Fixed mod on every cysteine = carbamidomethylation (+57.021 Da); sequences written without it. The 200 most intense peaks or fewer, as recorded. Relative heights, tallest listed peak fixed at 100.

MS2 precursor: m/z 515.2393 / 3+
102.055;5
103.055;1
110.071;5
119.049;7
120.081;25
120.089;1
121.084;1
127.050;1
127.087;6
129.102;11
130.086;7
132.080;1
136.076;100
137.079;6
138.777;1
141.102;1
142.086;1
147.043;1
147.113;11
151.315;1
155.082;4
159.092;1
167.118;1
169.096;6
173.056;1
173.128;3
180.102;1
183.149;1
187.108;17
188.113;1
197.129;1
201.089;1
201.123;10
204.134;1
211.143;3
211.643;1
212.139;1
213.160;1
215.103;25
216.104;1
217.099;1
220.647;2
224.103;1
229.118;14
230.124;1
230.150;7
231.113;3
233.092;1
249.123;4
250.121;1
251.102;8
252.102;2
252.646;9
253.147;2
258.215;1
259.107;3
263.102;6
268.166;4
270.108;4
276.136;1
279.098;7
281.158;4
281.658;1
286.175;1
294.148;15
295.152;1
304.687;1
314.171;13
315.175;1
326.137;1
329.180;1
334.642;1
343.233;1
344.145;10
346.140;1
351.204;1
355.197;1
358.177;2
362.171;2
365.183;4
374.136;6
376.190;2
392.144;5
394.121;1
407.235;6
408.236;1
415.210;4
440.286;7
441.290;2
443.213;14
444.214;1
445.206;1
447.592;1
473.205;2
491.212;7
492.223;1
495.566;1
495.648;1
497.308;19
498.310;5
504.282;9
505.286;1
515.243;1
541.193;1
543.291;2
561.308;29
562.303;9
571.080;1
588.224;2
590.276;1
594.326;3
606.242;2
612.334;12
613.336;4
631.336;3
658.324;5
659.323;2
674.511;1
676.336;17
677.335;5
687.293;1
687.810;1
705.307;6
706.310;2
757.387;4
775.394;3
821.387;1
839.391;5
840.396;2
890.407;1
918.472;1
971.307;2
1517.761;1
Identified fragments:
| m/z | ion |
|---|---|
| 147.113 | y1 |
| 294.148 | y2 |
| 407.235 | y3 |
| 504.282 | y4 |
| 252.646 | y4^2 |
| 561.308 | y5 |
| 281.158 | y5^2 |
| 676.336 | y6 |
| 839.391 | y7 |
| 215.103 | b2 |
| 314.171 | b3 |
| 443.213 | b4 |
| 590.276 | b5 |
| 705.307 | b6 |
| 129.102 | y1-H2O |
| 130.086 | y1-NH3 |
| 230.150 | y2-CH4SO |
| 276.136 | y2-H2O |
| 343.233 | y3-CH4SO |
| 440.286 | y4-CH4SO |
| 220.647 | y4-CH4SO^2 |
| 497.308 | y5-CH4SO |
| 612.334 | y6-CH4SO |
| 658.324 | y6-H2O |
| 775.394 | y7-CH4SO |
| 821.387 | y7-H2O |
| 687.293 | b6-H2O |
| 187.108 | a2 |
| 286.175 | a3 |
| 127.087 | int. GP-CO |
| 155.082 | int. GP |
| 173.056 | int. DG |
| 183.149 | int. PL-CO |
| 201.123 | int. VE-CO |
| 211.143 | int. PL |
| 229.118 | int. VE |
| 251.102 | int. DY-CO |
| 263.102 | int. FD |
| 268.166 | int. GPL |
| 270.108 | int. DGP |
| 279.098 | int. DY |
| 326.137 | int. DVE-H2O |
| 344.145 | int. DVE |
| 358.177 | int. PLM[Oxidation] |
| 374.136 | int. EFD-H2O |
| 392.144 | int. EFD |
| 394.121 | int. DYD |
| 491.212 | int. DVEF |
| 541.193 | int. FDYD |
| 102.055 | immonium E |
| 120.081 | immonium F |
| 136.076 | immonium Y |
| 121.084 | immonium F M+1 |
| 137.079 | immonium Y M+1 |
| 188.113 | a2 M+1 |
| 216.104 | b2 M+1 |
| 230.124 | int. VE M+1 |
| 253.147 | y4^2 M+1 |
| 281.658 | y5^2 M+1 |
| 295.152 | y2 M+1 |
| 315.175 | b3 M+1 |
| 408.236 | y3 M+1 |
| 441.290 | y4-CH4SO M+1 |
| 444.214 | b4 M+1 |
| 498.310 | y5-CH4SO M+1 |
| 505.286 | y4 M+1 |
| 613.336 | y6-CH4SO M+1 |
| 659.323 | y6-H2O M+1 |
| 677.335 | y6 M+1 |
| 706.310 | b6 M+1 |
| 840.396 | y7 M+1 |
Peptide matches:
1. VDVEFDYDGPLM[Oxidation]K (confident, 99%)
Elemental formula: C69H102N14O24S; Calculated mass: 1542.6912 Da; Backbone bonds with an ion: 11 of 12; Source protein: 4-aminobutyrate aminotransferase, mitochondrial (ABAT, P80404); Location: 35-47; Species: Homo sapiens; Neutral mass: 1542.696 Da

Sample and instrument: Sampled organism(s): Homo sapiens. Sample details: method: Q Exactive, LC-MS/MS. enzyme=trypsin. Fragment ions were generated by HCD.